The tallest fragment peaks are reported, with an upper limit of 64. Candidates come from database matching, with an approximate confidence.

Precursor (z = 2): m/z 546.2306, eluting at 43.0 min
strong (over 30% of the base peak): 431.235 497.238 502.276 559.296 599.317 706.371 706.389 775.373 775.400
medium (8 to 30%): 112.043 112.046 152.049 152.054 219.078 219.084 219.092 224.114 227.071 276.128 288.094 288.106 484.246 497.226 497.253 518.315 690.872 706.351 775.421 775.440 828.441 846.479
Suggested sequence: M[Oxidation]AS[Phospho]FGAAGAGR, 0.99
PTMs: oxidation on M1 and phosphorylation on S3
Elemental formula: C41H67N14O17PS
Calculated mass: 1090.4267 Da
Observed mass: 1090.447 Da
Order not shown by the fragments: M1-A2, A7-R11
What each peak is:
y5	431.235
y6	502.276
y7	559.296
y8	706.371
b2	219.078
y9-H3PO4	775.373
b3-H3PO4	288.106
prec-H3PO4^2	497.226

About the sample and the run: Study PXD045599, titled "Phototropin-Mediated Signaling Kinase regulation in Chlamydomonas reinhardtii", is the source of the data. The sample was sourced from Chlamydomonas reinhardtii. Protease used: trypsin. MS instrument: TripleTOF 5600.